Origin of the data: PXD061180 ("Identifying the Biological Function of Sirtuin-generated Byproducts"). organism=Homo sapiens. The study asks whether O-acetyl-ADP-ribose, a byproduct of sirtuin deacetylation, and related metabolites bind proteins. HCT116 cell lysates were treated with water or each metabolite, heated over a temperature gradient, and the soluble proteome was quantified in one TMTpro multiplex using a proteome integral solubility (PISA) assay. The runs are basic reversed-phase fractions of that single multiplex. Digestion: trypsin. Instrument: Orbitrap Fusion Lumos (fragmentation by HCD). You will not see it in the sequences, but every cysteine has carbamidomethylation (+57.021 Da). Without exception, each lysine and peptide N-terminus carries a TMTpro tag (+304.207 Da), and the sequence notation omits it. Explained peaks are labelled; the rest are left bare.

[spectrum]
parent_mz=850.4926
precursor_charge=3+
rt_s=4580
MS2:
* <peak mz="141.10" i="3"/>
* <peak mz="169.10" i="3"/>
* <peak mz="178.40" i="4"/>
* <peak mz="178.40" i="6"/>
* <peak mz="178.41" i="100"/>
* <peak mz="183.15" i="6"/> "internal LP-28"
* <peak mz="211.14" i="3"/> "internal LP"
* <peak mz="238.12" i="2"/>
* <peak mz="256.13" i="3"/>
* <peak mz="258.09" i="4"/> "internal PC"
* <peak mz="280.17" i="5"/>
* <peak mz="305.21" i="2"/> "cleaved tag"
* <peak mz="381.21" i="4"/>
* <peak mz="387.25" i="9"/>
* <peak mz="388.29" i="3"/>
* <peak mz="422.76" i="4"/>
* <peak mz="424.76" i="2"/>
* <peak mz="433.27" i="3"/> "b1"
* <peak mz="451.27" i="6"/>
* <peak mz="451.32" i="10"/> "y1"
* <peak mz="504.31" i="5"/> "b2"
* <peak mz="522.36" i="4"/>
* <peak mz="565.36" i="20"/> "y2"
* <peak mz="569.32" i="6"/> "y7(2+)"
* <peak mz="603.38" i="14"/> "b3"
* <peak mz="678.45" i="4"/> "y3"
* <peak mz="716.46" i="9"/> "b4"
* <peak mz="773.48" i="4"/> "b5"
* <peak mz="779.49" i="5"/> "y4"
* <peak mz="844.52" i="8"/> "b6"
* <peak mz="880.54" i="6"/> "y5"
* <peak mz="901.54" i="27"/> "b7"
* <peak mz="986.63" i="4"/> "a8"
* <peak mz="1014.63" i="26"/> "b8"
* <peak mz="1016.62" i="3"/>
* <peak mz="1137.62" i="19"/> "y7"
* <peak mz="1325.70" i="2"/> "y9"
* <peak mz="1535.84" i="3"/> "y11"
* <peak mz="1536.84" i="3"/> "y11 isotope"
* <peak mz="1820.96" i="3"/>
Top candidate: QAVLGAGLPISTPCTTINK [99%]
Bonds covered: 15 of 18 | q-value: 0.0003 | Protein: Acetyl-CoA acetyltransferase, mitochondrial (ACAT1, P24752) | Residues: 106-124 | Taxon: Homo sapiens | Measured neutral mass: 2548.456 Da